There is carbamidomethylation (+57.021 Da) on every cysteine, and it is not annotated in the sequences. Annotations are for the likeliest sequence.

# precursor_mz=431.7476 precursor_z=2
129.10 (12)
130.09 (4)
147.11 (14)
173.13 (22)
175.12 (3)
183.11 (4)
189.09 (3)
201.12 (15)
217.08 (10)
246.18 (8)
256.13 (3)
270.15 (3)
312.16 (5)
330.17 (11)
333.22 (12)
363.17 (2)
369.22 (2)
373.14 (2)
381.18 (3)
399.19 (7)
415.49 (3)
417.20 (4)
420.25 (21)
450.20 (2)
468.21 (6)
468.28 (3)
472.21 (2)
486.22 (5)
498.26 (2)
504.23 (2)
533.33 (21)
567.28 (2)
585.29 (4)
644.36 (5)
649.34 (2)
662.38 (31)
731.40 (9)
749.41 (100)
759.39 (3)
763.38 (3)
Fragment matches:
147.11: y1 +K
246.18: y2 +V
333.22: y3 +S
420.25: y4 +S
533.33: y5 +L
662.38: y6 +E
749.41: y7 +S
201.12: b2 +IS
330.17: b3 +E
129.10: y1-H2O
130.09: y1-NH3
644.36: y6-H2O
731.40: y7-H2O
183.11: b2-H2O
312.16: b3-H2O
173.13: a2
189.09: SE-CO internal
217.08: SE internal
417.20: SELS internal
Candidates: {"ISELSSVK": 0.99}
Modifications: none; Elemental formula: C37H67N9O14; Theoretical neutral mass: 861.4807 Da; Mass error: -0.1 ppm; Backbone bonds with an ion: 7 of 7; Protein: Golgin subfamily A member 2 (LOC113501252, A0A7E5WBU3); Protein's organism: Trichoplusia ni; Measured neutral mass: 861.481 Da; Residues whose order the peaks leave open: none

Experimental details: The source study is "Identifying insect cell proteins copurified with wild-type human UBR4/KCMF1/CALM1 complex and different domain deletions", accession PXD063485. Sample origin: Trichoplusia ni. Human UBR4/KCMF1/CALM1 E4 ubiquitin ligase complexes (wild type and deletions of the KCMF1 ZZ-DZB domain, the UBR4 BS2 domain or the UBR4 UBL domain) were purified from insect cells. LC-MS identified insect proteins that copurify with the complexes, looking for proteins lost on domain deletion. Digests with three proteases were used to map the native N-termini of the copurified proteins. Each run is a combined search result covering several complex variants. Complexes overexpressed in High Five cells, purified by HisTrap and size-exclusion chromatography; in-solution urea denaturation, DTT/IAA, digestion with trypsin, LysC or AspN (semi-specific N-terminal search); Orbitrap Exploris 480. The sample: strain: High Five cells; material: purified recombinant human UBR4/KCMF1/CALM1 complex with copurified insect proteins; extract: HisTrap affinity and size-exclusion purification. Digestion was done with trypsin. MS2 spectra: HCD, acquired on Orbitrap Exploris 480.